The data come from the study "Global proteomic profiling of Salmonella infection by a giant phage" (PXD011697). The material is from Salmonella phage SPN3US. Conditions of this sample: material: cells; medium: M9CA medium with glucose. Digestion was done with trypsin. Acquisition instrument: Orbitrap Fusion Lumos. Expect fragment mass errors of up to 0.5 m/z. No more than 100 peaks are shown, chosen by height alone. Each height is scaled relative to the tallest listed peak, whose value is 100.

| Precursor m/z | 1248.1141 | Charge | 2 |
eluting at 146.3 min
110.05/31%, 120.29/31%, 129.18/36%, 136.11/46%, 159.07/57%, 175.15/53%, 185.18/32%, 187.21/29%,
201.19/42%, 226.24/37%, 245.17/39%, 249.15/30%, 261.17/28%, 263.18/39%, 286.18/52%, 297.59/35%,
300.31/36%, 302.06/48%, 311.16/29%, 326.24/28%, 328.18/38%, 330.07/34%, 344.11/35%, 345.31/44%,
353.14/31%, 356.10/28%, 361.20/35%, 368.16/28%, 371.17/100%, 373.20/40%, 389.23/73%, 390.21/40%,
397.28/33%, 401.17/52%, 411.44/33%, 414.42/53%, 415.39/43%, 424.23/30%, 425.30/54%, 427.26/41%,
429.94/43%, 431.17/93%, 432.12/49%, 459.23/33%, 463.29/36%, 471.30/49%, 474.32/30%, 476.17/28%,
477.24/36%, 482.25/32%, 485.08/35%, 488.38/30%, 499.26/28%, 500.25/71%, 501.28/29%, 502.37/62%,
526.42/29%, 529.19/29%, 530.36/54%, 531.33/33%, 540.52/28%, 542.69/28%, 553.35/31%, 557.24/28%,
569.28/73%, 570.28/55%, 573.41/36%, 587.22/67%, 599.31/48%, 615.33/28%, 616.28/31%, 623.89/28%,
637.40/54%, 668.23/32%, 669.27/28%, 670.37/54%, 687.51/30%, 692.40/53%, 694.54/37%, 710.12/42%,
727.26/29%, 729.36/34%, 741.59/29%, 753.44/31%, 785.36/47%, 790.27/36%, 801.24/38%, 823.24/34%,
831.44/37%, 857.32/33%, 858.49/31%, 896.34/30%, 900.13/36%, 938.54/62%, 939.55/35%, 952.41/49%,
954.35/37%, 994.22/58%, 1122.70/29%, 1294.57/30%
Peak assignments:
ion	m/z
immonium H	110.05
y1	175.15
b2	201.19
b5-H2O	482.25
b5	500.25
b5 isotope	501.28
y5	553.35
b6	599.31
y6	668.23
b8	857.32
ID: ISPMAVEEVIEMQGLSLDPGSHR - 0.90
Theoretical neutral mass: 2494.2196 Da; Explained intensity: 10%; Residues the ladder does not order: I1-S2, P3-A5, V9-L17, P19-H22